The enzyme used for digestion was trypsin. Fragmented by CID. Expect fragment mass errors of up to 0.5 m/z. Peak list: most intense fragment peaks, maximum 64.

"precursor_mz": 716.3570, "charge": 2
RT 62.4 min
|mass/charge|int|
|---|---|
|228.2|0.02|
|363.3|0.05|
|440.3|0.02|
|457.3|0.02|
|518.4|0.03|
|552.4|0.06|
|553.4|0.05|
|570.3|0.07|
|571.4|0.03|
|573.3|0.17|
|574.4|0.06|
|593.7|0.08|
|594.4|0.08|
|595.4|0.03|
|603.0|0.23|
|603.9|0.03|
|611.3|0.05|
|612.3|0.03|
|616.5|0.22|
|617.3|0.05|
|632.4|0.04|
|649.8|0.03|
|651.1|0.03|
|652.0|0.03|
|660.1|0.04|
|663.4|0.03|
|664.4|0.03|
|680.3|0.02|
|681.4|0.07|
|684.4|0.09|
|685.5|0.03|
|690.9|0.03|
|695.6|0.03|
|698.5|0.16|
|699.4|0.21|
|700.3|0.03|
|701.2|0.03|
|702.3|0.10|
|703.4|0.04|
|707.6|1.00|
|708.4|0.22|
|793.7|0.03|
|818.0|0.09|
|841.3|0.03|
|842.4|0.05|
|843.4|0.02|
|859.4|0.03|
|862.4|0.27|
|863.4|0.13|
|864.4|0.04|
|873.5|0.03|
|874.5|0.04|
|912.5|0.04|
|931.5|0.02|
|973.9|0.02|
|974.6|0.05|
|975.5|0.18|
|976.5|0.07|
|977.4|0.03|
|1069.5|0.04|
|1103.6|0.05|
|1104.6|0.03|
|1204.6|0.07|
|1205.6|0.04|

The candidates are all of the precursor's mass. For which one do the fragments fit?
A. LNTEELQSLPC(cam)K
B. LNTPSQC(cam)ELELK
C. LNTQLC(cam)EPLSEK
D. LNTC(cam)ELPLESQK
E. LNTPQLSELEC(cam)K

C, which is LNTQLC(cam)EPLSEK. Matches among the b and y ions: 9 for A, 6 for B, 15 for C, 8 for D and 6 for E.

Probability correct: 0.90
What each peak is: p-H2O^2 at 707.6 | y7 at 862.4 | y10^2 at 603.0 | y8 at 975.5 | y5 at 573.3 | y7 isotope at 863.4 | y6 at 702.3 | y6-H2O at 684.4 | y10 at 1204.6 | y8 isotope at 976.5 | b5 at 570.3 | y5 isotope at 574.4 | b7-NH3 at 842.4 | y9 at 1103.6 | y3 at 363.3 | y10 isotope at 1205.6 | y6 isotope at 703.4 | b9 at 1069.5 | b7 at 859.4 | y6-H2O isotope at 685.5 | y9 isotope at 1104.6 | b5 isotope at 571.4 | b7-H2O at 841.3 | b4-NH3 at 440.3 | b4 at 457.3 | b2 at 228.2 | b7-NH3 isotope at 843.4